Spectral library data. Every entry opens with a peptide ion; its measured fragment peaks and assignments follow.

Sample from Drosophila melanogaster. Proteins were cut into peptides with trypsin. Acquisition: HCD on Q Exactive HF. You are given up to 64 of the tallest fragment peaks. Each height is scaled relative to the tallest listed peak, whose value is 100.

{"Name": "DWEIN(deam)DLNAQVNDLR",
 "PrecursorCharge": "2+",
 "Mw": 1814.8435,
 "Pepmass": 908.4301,
 "productMz": [129.10,130.07,132.08,136.08,141.40,143.05,147.11,159.09,175.12,180.10,185.06,187.09,197.13,201.12,215.14,228.13,256.11,274.09,274.12,284.10,286.14,288.20,299.17,302.11,302.76,314.10,327.21,344.15,357.18,402.90,403.23,431.16,455.18,469.19,500.24,517.27,518.27,544.24,616.34,628.34,744.40,760.18,815.44,852.40,884.55,885.56,912.45,929.48,998.59,1025.52,1042.56,1157.59,1238.58,1255.61,1271.59,1272.62,1326.64,1368.70,1385.70,1514.76,1515.72,1707.40,1707.85,1708.41],
 "rel_int": [3.5,11.1,8.1,4.2,3.1,8.8,2.8,3.7,17.4,4.2,4.3,9.4,9.0,3.5,9.1,4.7,3.2,2.8,68.0,23.7,3.7,83.9,4.3,93.4,3.0,18.1,2.8,4.2,3.9,2.6,9.0,64.2,2.8,8.3,2.6,18.9,8.6,2.9,17.6,3.9,17.0,2.7,27.2,2.9,9.3,3.1,3.8,25.9,2.8,3.3,32.2,20.4,2.9,14.2,2.7,100.0,2.9,2.7,30.2,9.6,4.0,4.1,10.5,10.6],
 "ion": ["","","","","","","","imm. W","y1","","","","","","","int LN","","","a2","b2-H2O","","y2","int LNA","b2","","","","int IN(deam)D","","","y3","b3","","","y4-NH3","y4","","b4","y5","","y6","","y7","","","","y8-NH3","y8","","","y9","y10","","","","y11","","","y12","y13","","","",""]}
Conf.: 0.99

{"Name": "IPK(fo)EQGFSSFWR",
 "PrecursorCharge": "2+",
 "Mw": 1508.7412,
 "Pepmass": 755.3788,
 "productMz": [112.08,115.09,120.08,129.10,131.08,136.08,155.08,159.08,169.10,175.12,183.15,186.12,201.12,226.12,226.16,228.10,229.12,246.13,254.15,258.15,271.14,297.12,299.14,302.77,315.13,317.15,325.19,361.19,363.19,367.24,383.19,490.27,491.27,527.36,580.27,581.27,584.32,609.33,609.83,628.34,682.33,695.35,698.84,758.33,807.44,829.40,877.47,878.48,886.42,929.54,990.51,1006.54,1007.53,1014.48,1076.56,1077.57,1078.57,1125.50,1143.52,1167.63,1191.66,1202.66,1299.61,1396.67],
 "rel_int": [30.8,20.9,20.7,11.5,18.9,55.5,9.3,35.7,10.0,35.8,25.6,29.2,50.0,26.5,22.1,41.4,19.7,32.0,65.0,10.3,11.1,23.3,42.2,16.1,23.9,20.7,9.5,10.9,9.5,13.1,32.7,9.1,9.9,28.0,9.9,10.8,29.4,20.6,22.8,25.6,31.8,9.7,100.0,10.5,10.7,10.5,9.4,22.1,59.0,27.1,9.3,9.9,17.5,50.5,17.8,49.2,49.8,9.0,80.9,11.1,11.4,10.5,51.1,10.4],
 "ion": ["","","imm. F","","","","","","","y1","a2","","","","","","","","","","","int EQG-H2O","","","int EQG","","","","","b3","int PK(fo)E","","","","","","","","","","y5","","y11 2+","","","y6","","","y7","","","","","y8","","","","y9-H2O","y9","","","","y10","y11"]}
Conf.: 0.90

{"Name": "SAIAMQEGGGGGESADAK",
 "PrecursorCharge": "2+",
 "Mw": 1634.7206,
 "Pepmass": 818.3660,
 "productMz": [118.46,118.55,119.90,126.28,126.30,136.08,154.31,159.08,175.09,175.12,177.64,197.72,201.12,208.64,218.15,219.93,219.96,227.14,229.12,229.68,252.47,260.11,272.16,289.09,290.08,302.76,310.18,315.20,331.14,333.18,343.15,343.20,349.15,381.21,392.18,474.24,491.25,527.74,569.82,734.32,761.38,791.36,801.39,848.38,905.40,1016.42,1034.45,1035.43,1059.58,1145.48,1162.49,1293.54,1331.60,1364.56,1392.62,1452.97],
 "rel_int": [4.8,4.9,4.9,4.3,6.0,35.0,5.5,10.0,8.7,21.6,4.3,4.8,6.7,4.5,20.2,58.3,32.6,5.3,9.0,4.3,5.0,8.4,63.4,5.9,8.8,6.9,7.0,4.8,7.8,11.3,6.5,43.0,11.1,5.8,19.6,7.7,19.6,21.5,5.3,9.7,7.0,9.9,8.6,20.3,82.2,10.0,52.0,10.5,100.0,36.7,20.0,27.6,8.7,28.3,7.4,6.0],
 "ion": ["","","","","","","","b2","","","","","y2-NH3","","y2","","","","","","","int MQ","b3","","","","","a4","int AMQ","y3","","b4","","","","b5","y5","","","y8","","y9","","y10","y11","y12-H2O","y12","","","b13","y13","y14","","y15","",""]}
Conf.: 0.99